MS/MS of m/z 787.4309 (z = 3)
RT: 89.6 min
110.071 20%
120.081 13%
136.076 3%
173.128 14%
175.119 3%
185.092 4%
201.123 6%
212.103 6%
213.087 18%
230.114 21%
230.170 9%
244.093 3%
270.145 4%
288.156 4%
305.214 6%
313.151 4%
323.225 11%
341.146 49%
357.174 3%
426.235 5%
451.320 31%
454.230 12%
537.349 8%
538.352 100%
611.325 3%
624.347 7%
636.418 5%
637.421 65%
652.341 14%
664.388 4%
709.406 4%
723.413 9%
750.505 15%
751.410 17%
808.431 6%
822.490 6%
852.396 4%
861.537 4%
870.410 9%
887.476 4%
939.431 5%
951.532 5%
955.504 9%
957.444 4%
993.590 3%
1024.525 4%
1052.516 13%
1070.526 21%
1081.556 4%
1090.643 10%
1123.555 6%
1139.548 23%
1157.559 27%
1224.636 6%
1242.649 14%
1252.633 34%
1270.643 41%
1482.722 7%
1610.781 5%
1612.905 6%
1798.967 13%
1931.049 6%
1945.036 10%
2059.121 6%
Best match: SLSLGGHVGFDSLPDQLVSK(tmtpro)
Chance of being right: 99%
Molecular formula: C99[13C]7H171N25[15N]2O33; Calculated mass: 2359.2708 Da
Ions assigned:
110.071 Imm-H
120.081 Imm-F
173.128 a2
185.092 internal PD-CO
201.123 b2
213.087 internal PD
244.093 internal DQ
270.145 b3-H2O
288.156 b3
305.214 tag ion
341.146 internal PDQ
357.174 internal DQL
451.320 y1
454.230 internal LPDQ
538.352 y2
624.347 a7
637.421 y3
652.341 b7
723.413 a8
750.505 y4
751.410 b8
808.431 b9
861.537 y5-NH3
955.504 b10
993.590 y6
1052.516 b11-H2O
1070.526 b11
1090.643 y7
1139.548 b12-H2O
1157.559 b12
1242.649 a13
1252.633 b13-H2O
1270.643 b13
1482.722 b15
1610.781 b16

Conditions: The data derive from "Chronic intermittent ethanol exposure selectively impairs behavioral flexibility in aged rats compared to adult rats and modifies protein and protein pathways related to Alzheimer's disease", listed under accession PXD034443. Derived from Rattus norvegicus. Sample details: material: hippocampus; time: young adult (8 weeks old at start); tmt mix: ethanol gavage and water gavage rats; fraction: 1. The protease here was trypsin. The data come from Q Exactive HF.